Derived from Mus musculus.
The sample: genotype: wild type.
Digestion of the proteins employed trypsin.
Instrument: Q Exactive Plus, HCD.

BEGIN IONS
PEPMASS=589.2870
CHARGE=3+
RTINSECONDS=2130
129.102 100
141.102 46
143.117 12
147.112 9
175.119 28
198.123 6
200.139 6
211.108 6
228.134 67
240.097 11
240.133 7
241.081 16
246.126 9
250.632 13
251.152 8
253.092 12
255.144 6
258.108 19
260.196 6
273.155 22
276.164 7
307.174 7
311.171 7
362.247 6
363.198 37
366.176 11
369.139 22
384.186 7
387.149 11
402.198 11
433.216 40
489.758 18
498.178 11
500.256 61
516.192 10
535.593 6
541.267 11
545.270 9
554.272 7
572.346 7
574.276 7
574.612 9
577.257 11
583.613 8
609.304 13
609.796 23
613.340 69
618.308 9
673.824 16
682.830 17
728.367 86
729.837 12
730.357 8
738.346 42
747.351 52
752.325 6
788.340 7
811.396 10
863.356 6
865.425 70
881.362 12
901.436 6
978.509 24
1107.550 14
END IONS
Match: (+57.02)-SKEEQELHDIHSTR
Chance of being right: 0.70
Alternatives: SK(+57.02)EEQELHDIHSTR 0.15; something unlisted 0.15
Protein's organism: Mus musculus
Peaks accounted for for the leading candidate:
- 728.367: y6
- 865.425: y7
- 613.340: y5
- 500.256: y4
- 747.351: y12++
- 738.346: y12-H2O++
- 433.216: y7++
- 363.198: y3
- 175.119: y1
- 978.509: y8
- 609.796: y10-NH3++
- 369.139: int. EEQ-H2O
- 273.155: b2
- 258.108: int. EQ
- 489.758: y8++
- 682.830: y11++
- 673.824: y11-H2O++
- 1107.550: y9
- 609.304: y10-H2O++
- 250.632: y4++
- 253.092: int. HD
- 577.257: b9++
- 541.267: y13+++
- 366.176: int. LHD
- 240.097: int. EQ-H2O
- 402.198: b3
- 387.149: int. EEQ
- 811.396: y13++
- 516.192: int. EEQE
- 545.270: y9-H2O++
- 618.308: y10++
- 583.613: precursor-NH3+++
- 384.186: b3-H2O
- 276.164: y2
- 307.174: y5++
- 788.340: b6
- 255.144: b2-H2O